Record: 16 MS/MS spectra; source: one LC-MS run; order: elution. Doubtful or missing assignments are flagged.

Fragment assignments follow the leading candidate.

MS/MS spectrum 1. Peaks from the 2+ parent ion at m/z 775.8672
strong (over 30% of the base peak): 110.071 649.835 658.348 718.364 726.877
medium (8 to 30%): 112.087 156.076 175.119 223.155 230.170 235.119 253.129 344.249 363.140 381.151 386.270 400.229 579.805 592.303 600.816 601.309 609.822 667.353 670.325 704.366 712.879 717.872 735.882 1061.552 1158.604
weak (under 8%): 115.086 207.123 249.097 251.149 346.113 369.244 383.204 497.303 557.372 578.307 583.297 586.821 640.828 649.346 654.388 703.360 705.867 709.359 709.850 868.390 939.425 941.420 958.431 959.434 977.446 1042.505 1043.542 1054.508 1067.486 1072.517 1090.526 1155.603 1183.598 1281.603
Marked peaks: y1 +H 156.08 | y2 +P 253.13 | y5 +SSR 583.30 | y6 +S 670.33 | b1 +(tmt)-R 386.27 | y2-18 235.12 | y8-98 868.39 | y9-98 939.43 | y10-98 1067.49 | b2-17 497.30 | b4-98 654.39 | b9-98^2+ 600.82 | b10-98^2+ 649.35 | a3 557.37 | parent-98^2+ 726.88 | imm(H) 110.07 | imm(R-17) 112.09 | whole tag 230.17
ID: (tmt)-RQAS(ph)ESSSRPH
Confidence: 0.95
Other possibilities: (tmt)-RQASES(ph)SSRPH, probability 0.05
The peaks do not settle the modification site.
Calculated monoisotopic mass: 1549.7201 Da
Precursor mass error: -0.2 ppm
Species: Homo sapiens

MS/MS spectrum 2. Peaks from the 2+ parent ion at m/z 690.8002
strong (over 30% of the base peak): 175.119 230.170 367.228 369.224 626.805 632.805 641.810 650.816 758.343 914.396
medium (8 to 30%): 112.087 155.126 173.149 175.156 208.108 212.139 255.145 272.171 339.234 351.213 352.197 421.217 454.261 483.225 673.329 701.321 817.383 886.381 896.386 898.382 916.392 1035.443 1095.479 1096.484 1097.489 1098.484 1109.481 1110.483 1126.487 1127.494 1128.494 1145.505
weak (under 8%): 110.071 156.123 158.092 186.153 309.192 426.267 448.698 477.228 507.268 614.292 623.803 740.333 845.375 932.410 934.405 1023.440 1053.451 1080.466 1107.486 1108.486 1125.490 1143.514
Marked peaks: y1 +R 175.12 | y2 +P 272.17 | y3 +P 369.22 | b1 +(tmt)-H 367.23 | b2 +S 454.26 | b3 +C(cam) 614.29 | b4 +S 701.32 | b5 +G 758.34 | b6 +S 845.38 | y1-17 158.09 | y2-17 255.15 | y3-18 351.21 | y3-17 352.20 | y9-98 916.39 | b5-18 740.33 | b7-98 914.40 | a1 339.23 | a2 426.27 | a4 673.33 | a6 817.38 | parent-98^2+ 641.81 | imm(H) 110.07 | imm(R-17) 112.09 | whole tag 230.17
ID: (tmt)-HSC(cam)SGSS(ph)PPR
Confidence: 0.99
Other possibilities: none close
Calculated monoisotopic mass: 1379.5856 Da
Precursor mass error: +0.2 ppm
Species: Homo sapiens

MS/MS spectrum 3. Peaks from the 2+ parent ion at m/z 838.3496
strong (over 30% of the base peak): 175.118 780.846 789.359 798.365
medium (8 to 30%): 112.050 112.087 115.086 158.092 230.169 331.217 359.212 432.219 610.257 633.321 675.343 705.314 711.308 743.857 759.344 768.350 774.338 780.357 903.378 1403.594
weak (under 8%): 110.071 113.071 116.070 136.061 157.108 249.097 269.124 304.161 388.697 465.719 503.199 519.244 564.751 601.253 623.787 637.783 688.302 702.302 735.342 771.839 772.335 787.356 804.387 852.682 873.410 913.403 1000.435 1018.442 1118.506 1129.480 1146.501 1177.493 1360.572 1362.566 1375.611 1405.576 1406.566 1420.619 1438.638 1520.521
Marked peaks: y1 +R 175.12 | y2 +E 304.16 | y3 +Q 432.22 | y6 +GSE 705.31 | b1 +(tmt)-E 359.21 | b2 +C(cam) 519.24 | b3 +R 675.34 | b4 +E 804.39 | y1-18 157.11 | y1-17 158.09 | y7-98 774.34 | y8-98 903.38 | y10-98^2+ 610.26 | b4-17 787.36 | b5-98 873.41 | b6-98^2+ 465.72 | b8-98 1146.50 | b9-98^2+ 637.78 | b10-98 1403.59 | b10-98^2+ 702.30 | a1 331.22 | parent-98^2+ 789.36 | imm(R-17) 112.09 | whole tag 230.17
ID: (tmt)-EC(cam)RES(ph)GSEQER
Confidence: 0.98
Other possibilities: none close
Calculated monoisotopic mass: 1674.6872 Da
Precursor mass error: -1.5 ppm
Species: Homo sapiens

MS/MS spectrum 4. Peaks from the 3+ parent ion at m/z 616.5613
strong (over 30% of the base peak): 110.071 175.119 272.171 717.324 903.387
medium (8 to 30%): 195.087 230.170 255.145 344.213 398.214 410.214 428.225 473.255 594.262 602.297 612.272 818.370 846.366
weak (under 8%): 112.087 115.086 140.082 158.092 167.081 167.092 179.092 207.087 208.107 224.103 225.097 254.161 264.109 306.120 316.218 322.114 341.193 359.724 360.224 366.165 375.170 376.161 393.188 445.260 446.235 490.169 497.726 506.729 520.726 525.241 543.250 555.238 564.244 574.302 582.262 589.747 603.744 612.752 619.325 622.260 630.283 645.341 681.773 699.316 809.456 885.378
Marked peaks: y1 +R 175.12 | y2 +P 272.17 | b1 +(tmt)-N 344.21 | b2 +T 445.26 | b3 +E 574.30 | y1-17 158.09 | y2-18 254.16 | y2-17 255.15 | a1 316.22 | imm(R-17) 112.09 | whole tag 230.17
ID: (tmt)-NTEGSY(ph)QC(cam)S(ph)C(cam)PR
Confidence: 0.50
Other possibilities: (tmt)-NTEGS(ph)YQC(cam)S(ph)C(cam)PR, probability 0.25; (tmt)-NTEGS(ph)Y(ph)QC(cam)SC(cam)PR, probability 0.15
The peaks do not settle the modification site.
Species: Homo sapiens

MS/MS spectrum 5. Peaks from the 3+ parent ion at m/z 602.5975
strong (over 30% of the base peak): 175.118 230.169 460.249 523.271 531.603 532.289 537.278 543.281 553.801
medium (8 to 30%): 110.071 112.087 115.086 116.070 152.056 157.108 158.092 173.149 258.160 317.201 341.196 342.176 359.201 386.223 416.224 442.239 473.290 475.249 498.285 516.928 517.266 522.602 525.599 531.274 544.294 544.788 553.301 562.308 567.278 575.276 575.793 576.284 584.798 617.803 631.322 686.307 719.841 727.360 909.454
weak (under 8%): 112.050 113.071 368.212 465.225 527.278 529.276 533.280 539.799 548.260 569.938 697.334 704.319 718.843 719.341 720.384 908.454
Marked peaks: y1 +R 175.12 | y3 +PS 359.20 | y4 +T 460.25 | y5 +D 575.28 | y6 +E 704.32 | b2^2+ +(tmt)-ER 258.16 | y1-18 157.11 | y1-17 158.09 | y3-18 341.20 | y3-17 342.18 | y4-18 442.24 | y6-18 686.31 | y8-98^2+ 465.23 | b2-17 498.29 | parent-98^3+ 569.94 | imm(R-17) 112.09 | whole tag 230.17
ID: (tmt)-ERPS(ph)S(ph)REDTPSR
Confidence: 0.85
Other possibilities: (tmt)-ERPS(ph)SREDT(ph)PSR, probability 0.10
The peaks do not settle the modification site.
Calculated monoisotopic mass: 1804.7709 Da
Precursor mass error: -0.1 ppm
Species: Homo sapiens

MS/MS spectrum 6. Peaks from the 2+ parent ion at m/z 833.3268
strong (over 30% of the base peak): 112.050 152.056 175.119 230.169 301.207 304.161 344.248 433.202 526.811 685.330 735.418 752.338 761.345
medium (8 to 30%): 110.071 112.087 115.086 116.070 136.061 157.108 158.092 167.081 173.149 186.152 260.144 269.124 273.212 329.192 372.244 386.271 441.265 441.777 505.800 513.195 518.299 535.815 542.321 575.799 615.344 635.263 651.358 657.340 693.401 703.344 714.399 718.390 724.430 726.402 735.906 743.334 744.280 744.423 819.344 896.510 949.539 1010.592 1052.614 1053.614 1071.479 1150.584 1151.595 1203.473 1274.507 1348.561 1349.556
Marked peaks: y1 +R 175.12 | y2 +E 304.16 | y3 +E 433.20 | y5 +SD 635.26 | b1 +(tmt)-A 301.21 | b2 +A 372.24 | y1-18 157.11 | y1-17 158.09 | y7-64 819.34 | b3-98 441.27 | b5-98 685.33 | a1 273.21 | a2 344.25 | imm(R-17) 112.09 | whole tag 230.17
ID: (tmt)-AAS(ph)EDM(ox)TSDEER
Confidence: 0.70
Other possibilities: (tmt)-AASEDM(ox)T(ph)SDEER, probability 0.25
The peaks do not settle the modification site.
Species: Homo sapiens

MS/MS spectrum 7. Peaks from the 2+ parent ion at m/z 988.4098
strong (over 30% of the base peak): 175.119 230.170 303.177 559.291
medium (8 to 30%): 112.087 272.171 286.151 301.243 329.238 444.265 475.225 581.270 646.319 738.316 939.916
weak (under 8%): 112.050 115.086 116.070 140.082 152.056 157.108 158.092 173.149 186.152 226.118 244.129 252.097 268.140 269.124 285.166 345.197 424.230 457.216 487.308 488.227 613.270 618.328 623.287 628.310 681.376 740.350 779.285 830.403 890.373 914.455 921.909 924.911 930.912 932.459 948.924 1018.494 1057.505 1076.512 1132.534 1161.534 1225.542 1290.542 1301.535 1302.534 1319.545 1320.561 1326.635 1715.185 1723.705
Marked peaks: y1 +R 175.12 | y2 +Q 303.18 | y4 +GD 475.23 | b1 +(tmt)-V 329.24 | b2 +D 444.27 | b3 +D 559.29 | b4 +S 646.32 | b6 +PS 830.40 | b8 +TS 1018.49 | b10 +GG 1132.53 | y1-18 157.11 | y1-17 158.09 | y2-18 285.17 | y2-17 286.15 | y4-18 457.22 | y14-98 1319.55 | b4-18 628.31 | b9-18 1057.51 | a1 301.24 | a4 618.33 | imm(R-17) 112.09 | whole tag 230.17
ID: (tmt)-VDDSPSTSGGSS(ph)DGDQR
Confidence: 0.45
Other possibilities: (tmt)-VDDSPSTSGGS(ph)SDGDQR, probability 0.45
The peaks do not settle the modification site.
Species: Homo sapiens

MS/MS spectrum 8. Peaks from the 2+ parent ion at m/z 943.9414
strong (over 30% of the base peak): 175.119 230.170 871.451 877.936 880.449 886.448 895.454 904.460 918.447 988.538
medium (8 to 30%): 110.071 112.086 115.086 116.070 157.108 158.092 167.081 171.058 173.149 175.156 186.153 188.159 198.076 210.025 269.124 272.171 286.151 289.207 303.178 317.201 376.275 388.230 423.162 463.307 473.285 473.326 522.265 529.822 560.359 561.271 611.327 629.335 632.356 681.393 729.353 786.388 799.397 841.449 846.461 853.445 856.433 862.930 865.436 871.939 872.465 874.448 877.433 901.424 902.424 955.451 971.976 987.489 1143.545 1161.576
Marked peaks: y1 +R 175.12 | y2 +Q 303.18 | y4 +GL 473.29 | b1 +(tmt)-S 317.20 | b7 918.45 | y1-18 157.11 | y1-17 158.09 | y2-17 286.15 | y6-98 629.34 | b6-17 786.39 | b7-17 901.42 | b9-17 1143.55 | a1 289.21 | imm(R-17) 112.09 | whole tag 230.17 | b7-17 isotope 902.42
ID: (tmt)-SSGGREDLESS(ph)GLQR
Confidence: 0.60
Other possibilities: (tmt)-SSGGREDLES(ph)SGLQR, probability 0.30
The peaks do not settle the modification site.
Species: Homo sapiens

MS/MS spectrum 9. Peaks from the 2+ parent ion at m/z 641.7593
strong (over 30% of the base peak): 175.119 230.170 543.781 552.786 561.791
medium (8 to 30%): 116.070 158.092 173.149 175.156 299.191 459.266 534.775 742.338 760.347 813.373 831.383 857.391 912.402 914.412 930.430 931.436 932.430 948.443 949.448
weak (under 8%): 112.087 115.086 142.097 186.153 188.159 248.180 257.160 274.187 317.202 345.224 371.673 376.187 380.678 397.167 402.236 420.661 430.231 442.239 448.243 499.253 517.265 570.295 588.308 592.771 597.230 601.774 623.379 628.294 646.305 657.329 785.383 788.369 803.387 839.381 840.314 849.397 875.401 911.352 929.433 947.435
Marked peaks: y1 +R 175.12 | y2 +V 274.19 | y3 +A 345.22 | y4 +N 459.27 | y5 +E 588.31 | b1 +(tmt)-S(ph) 397.17 | y1-17 158.09 | y2-17 257.16 | y4-17 442.24 | y5-18 570.30 | y6-98 657.33 | y7-98 788.37 | b2-98 430.23 | b3-98 597.23 | b5-98 840.31 | b6-98 911.35 | parent-98^2+ 592.77 | imm(R-17) 112.09 | whole tag 230.17
ID: (tmt)-S(ph)MS(ph)ENAVR
Confidence: 0.99
Other possibilities: none close
Calculated monoisotopic mass: 1281.5029 Da
Precursor mass error: +0.9 ppm
Species: Homo sapiens

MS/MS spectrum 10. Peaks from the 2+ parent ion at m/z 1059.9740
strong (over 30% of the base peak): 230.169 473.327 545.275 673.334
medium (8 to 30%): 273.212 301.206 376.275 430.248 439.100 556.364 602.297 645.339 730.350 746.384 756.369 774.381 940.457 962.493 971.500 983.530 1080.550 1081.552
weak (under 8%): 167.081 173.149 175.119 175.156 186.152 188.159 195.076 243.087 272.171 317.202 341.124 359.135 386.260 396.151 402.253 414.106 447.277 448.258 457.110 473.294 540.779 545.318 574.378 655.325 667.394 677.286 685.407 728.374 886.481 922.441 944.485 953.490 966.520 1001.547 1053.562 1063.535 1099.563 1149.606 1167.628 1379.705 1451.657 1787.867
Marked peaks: y1 +K(tmt) 376.28 | y2 +P 473.33 | b1 +(tmt)-A 301.21 | b2 +E 430.25 | b3 +D 545.28 | b4 +G 602.30 | b5 +A 673.33 | b6 +T 774.38 | y3-98 556.36 | y4-98 685.41 | y6-98 886.48 | y7-98 983.53 | b5-18 655.33 | b6-18 756.37 | b8-98 940.46 | a1 273.21 | a2 402.25 | a5 645.34 | a6 746.38 | whole tag 230.17
ID: (tmt)-AEDGATPS(ph)PSNET(ph)PK(tmt)
Confidence: 0.50
Other possibilities: (tmt)-AEDGATPS(ph)PS(ph)NETPK(tmt), probability 0.30; (tmt)-AEDGAT(ph)PSPSNET(ph)PK(tmt), probability 0.10; (tmt)-AEDGAT(ph)PSPS(ph)NETPK(tmt), probability 0.05
The peaks do not settle the modification site.
Species: Homo sapiens

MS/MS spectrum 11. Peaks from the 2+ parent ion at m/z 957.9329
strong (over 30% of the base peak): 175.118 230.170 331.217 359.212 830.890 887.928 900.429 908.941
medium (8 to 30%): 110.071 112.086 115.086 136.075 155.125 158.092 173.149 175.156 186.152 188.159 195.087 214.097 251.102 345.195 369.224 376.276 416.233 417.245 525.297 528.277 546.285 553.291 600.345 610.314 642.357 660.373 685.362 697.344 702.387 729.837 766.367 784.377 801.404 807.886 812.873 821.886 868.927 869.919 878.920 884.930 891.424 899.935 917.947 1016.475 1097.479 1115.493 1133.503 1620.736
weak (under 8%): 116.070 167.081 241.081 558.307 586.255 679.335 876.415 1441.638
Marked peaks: y1 +R 175.12 | y3 +LE 417.25 | y4 +E 546.29 | y5 +R 702.39 | b1 +(tmt)-E 359.21 | b2 +G 416.23 | b3 +H 553.29 | b4 +G 610.31 | b5 +S 697.34 | b6 +S 784.38 | y1-17 158.09 | y4-18 528.28 | y5-17 685.36 | y13-98^2+ 729.84 | b5-18 679.34 | b6-18 766.37 | b9-98 1115.49 | b13-98^2+ 821.89 | a1 331.22 | a3 525.30 | parent-98^2+ 908.94 | int(GH) 195.09 | imm(H) 110.07 | imm(R-17) 112.09 | whole tag 230.17
ID: (tmt)-EGHGSSS(ph)FDRELER
Confidence: 0.90
Other possibilities: (tmt)-EGHGSS(ph)SFDRELER, probability 0.05
The peaks do not settle the modification site.
Calculated monoisotopic mass: 1913.8472 Da
Precursor mass error: +2.1 ppm
Species: Homo sapiens

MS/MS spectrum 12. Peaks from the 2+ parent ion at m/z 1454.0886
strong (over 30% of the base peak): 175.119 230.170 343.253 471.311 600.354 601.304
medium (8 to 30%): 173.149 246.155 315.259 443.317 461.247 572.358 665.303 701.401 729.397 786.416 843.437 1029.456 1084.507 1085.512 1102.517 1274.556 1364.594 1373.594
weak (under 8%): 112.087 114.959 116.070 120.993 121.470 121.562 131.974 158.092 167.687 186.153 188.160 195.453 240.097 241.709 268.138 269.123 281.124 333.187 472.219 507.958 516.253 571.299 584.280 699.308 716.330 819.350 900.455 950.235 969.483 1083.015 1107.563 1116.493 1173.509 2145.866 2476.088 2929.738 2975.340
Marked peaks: y1 +R 175.12 | y2 +A 246.16 | y3 +S 333.19 | y4 +Q 461.25 | y6 +GM(ox) 665.30 | b1 +(tmt)-L 343.25 | b2 +Q 471.31 | b3 +E 600.35 | b4 +E 729.40 | b5 +G 786.42 | b6 +G 843.44 | b7 +G 900.46 | b9 +SD 1102.52 | y1-17 158.09 | y6-64 601.30 | y7-64 716.33 | y10-64 1029.46 | b8-18 969.48 | b9-18 1084.51 | a1 315.26 | a2 443.32 | a3 572.36 | a4 701.40 | imm(R-17) 112.09 | whole tag 230.17 | b9-18 isotope 1085.51
ID: (tmt)-LQEEGGGSDEEETGS(ph)PSEDGM(ox)QSAR
Confidence: 0.55
Other possibilities: (tmt)-LQEEGGGSDEEETGSPS(ph)EDGM(ox)QSAR, probability 0.20; (tmt)-LQEEGGGSDEEET(ph)GSPSEDGM(ox)QSAR, probability 0.20
The peaks do not settle the modification site.
Species: Homo sapiens

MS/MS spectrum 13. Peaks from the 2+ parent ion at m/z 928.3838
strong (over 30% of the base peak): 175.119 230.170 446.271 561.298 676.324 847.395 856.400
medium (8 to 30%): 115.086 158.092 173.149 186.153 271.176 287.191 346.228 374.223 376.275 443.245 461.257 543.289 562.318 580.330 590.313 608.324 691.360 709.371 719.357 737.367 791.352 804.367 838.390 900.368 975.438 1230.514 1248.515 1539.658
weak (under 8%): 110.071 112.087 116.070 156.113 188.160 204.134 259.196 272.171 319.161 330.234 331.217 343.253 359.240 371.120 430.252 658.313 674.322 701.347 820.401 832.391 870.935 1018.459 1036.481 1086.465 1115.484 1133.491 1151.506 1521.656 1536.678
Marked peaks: y1 +R 175.12 | y3 +AI 359.24 | y4 +S 446.27 | y5 +D 561.30 | y6 +D 676.32 | y7 +D 791.35 | b1 +(tmt)-G 287.19 | b2 +S 374.22 | b3 +S 461.26 | b4 +F 608.32 | b5 +E 737.37 | y1-17 158.09 | y2-17 271.18 | y5-18 543.29 | y6-18 658.31 | b3-18 443.25 | b4-18 590.31 | b5-18 719.36 | b6-64 820.40 | a1 259.20 | a2 346.23 | a4 580.33 | a5 709.37 | imm(R-17) 112.09 | whole tag 230.17
ID: (tmt)-GSSFEM(ox)T(ph)DDDSAIR
Confidence: 0.99
Other possibilities: none close
Calculated monoisotopic mass: 1854.7546 Da
Precursor mass error: -0.8 ppm
Species: Homo sapiens

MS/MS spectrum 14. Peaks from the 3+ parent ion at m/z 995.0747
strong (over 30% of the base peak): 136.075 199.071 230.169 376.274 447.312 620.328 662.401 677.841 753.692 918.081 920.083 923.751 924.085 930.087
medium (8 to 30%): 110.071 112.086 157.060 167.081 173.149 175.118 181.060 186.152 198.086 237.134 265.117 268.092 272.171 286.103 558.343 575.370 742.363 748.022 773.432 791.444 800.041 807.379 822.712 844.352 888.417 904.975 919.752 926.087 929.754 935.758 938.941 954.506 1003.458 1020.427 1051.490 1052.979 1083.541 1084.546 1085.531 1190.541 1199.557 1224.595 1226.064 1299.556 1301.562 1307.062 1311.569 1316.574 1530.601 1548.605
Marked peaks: y1 +K(tmt) 376.27 | y2 +A 447.31 | y3 +Q 575.37 | y4 +S 662.40 | y5 +E 791.44 | y6 +Y 954.51 | y7 +E 1083.54 | y8^2+ +R 620.33 | y9^2+ +D 677.84 | y10^2+ +E 742.36 | y12^2+ +YE 888.42 | y13^2+ +T 938.94 | y14^2+ +E 1003.46 | y3-17 558.34 | y5-18 773.43 | b2-98 199.07 | b3-98 286.10 | imm(R-17) 112.09 | imm(Y) 136.08 | whole tag 230.17 | y7 isotope 1084.55
ID: (ac)-SS(ph)SSSS(ph)PRETYEEDREYESQAK(tmt)
Confidence: 0.20
Other possibilities: (ac)-S(ph)SSSSS(ph)PRETYEEDREYESQAK(tmt), probability 0.15; (ac)-SSSSS(ph)S(ph)PRETYEEDREYESQAK(tmt), probability 0.10; (ac)-SSS(ph)SSS(ph)PRETYEEDREYESQAK(tmt), probability 0.10; something else, probability 0.45
The peaks do not settle the modification site.

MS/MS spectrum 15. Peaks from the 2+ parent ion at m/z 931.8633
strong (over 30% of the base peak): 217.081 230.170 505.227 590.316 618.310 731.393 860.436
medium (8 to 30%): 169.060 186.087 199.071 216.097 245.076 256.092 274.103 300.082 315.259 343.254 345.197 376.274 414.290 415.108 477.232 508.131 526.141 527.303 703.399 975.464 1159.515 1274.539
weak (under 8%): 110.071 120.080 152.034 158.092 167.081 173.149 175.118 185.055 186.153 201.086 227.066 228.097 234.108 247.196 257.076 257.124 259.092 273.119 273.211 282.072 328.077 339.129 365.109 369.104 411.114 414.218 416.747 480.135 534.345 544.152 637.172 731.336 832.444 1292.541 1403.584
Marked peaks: y2 +QS 234.11 | b1 +(tmt)-D 345.20 | b2 +C(cam) 505.23 | b3 +L 618.31 | b4 +I 731.39 | b5 +E 860.44 | b6 +D 975.46 | y2-18 216.10 | y2-17 217.08 | y3-18 273.12 | y3-17 274.10 | b8-98 1159.52 | b9-98 1274.54 | b10-98 1403.58 | a2 477.23 | a3 590.32 | a4 703.40 | a5 832.44 | int(GQ-28) 158.09 | int(GQ) 186.09 | int(EA) 201.09 | int(ED-18) 227.07 | int(ED) 245.08 | int(AGQ) 257.12 | whole tag 230.17
ID: (tmt)-DC(cam)LIEDS(ph)DDEAGQS
Confidence: 0.99
Other possibilities: none close
Calculated monoisotopic mass: 1861.7128 Da
Precursor mass error: -0.4 ppm
Species: Homo sapiens

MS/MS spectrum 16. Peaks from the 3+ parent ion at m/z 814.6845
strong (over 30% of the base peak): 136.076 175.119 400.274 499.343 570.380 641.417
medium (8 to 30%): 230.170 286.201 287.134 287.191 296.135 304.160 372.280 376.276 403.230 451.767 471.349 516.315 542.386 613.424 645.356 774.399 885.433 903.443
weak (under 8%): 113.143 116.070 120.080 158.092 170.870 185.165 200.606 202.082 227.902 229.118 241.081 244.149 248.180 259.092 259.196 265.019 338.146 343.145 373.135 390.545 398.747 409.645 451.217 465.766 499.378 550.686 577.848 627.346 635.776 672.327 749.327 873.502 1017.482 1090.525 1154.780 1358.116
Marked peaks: y1 +R 175.12 | y2 +E 304.16 | y3 +V 403.23 | y4 +L 516.32 | y5 +E 645.36 | y6 +E 774.40 | y7 +E 903.44 | y8 +N 1017.48 | b1 +(tmt)-G 287.19 | b2 +L 400.27 | b3 +V 499.34 | b4 +A 570.38 | b5 +A 641.42 | y1-17 158.09 | y2-17 287.13 | y5-18 627.35 | y7-18 885.43 | b7-98 873.50 | a1 259.20 | a2 372.28 | a3 471.35 | a4 542.39 | a5 613.42 | int(VE) 229.12 | int(EE-18) 241.08 | int(EE) 259.09 | int(NEE) 373.14 | imm(Y) 136.08 | whole tag 230.17
ID: (tmt)-GLVAAYS(ph)GDS(ph)DNEEELVER
Confidence: 0.98
Other possibilities: none close
Calculated monoisotopic mass: 2441.0240 Da
Precursor mass error: +3.2 ppm
Species: Homo sapiens

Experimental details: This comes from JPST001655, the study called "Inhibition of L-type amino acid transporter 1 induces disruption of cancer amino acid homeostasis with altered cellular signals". Derived from Homo sapiens. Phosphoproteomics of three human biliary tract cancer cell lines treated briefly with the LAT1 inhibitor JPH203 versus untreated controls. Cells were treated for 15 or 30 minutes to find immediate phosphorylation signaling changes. Sample details: material: biliary tract cancer cells; strain: KKU-100; time: 15 min; extract: Fe(III)-IMAC phosphopeptide enrichment. Cleaved with trypsin. Acquisition was done on Q Exactive.